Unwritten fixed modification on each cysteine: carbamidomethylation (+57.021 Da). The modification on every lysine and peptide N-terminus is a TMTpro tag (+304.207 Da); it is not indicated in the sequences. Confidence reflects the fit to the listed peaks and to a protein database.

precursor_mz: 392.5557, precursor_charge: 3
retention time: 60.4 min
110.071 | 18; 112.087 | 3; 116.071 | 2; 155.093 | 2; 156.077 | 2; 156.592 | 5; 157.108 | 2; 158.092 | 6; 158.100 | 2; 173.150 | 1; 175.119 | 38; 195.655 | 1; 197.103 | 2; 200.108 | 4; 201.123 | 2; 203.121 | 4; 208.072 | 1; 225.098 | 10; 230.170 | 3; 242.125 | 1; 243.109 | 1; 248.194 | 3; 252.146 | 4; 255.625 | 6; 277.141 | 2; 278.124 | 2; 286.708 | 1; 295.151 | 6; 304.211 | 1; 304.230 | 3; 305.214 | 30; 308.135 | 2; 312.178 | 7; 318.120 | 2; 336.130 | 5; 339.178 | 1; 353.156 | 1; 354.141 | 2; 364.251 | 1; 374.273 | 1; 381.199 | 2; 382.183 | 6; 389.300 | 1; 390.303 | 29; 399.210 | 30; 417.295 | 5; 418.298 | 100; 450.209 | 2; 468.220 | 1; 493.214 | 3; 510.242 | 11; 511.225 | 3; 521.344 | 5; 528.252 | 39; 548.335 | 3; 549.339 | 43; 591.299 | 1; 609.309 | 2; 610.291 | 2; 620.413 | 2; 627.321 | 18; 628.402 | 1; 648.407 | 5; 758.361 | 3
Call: LMVESHR
P(correct): 99%
Share of listed intensity explained: 87%; Bonds covered: 6 of 6; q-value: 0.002; Source protein: Galactokinase (GALK1, P51570); Residues: 306-312; Protein's organism: Homo sapiens
Matched peaks: 418.298 is b1; 549.339 is b2; 528.252 is y4; 175.119 is y1; 305.214 is intact tag; 399.210 is y3; 390.303 is a1; 110.071 is immonium H; 627.321 is y5; 510.242 is y4-H2O; 225.098 is SH internal; 312.178 is y2; 158.092 is y1-NH3; 295.151 is y2-NH3; 255.625 is y4-H2O²⁺; 382.183 is y3-NH3; 521.344 is a2; 648.407 is b3; 156.592 is y2²⁺; 336.130 is ESH-H2O internal; 200.108 is y3²⁺; 758.361 is y6; 112.087 is immonium R-NH3; 511.225 is y4-NH3; 197.103 is SH-CO internal; 354.141 is ESH internal; 157.108 is y1-H2O; 620.413 is a3; 609.309 is y5-H2O; 610.291 is y5-NH3; 381.199 is y3-H2O

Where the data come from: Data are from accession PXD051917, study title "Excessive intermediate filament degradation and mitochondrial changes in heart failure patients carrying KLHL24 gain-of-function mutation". The sample is from Homo sapiens. Digestion: trypsin. The spectra come from Orbitrap Exploris 480, and fragmentation was by HCD.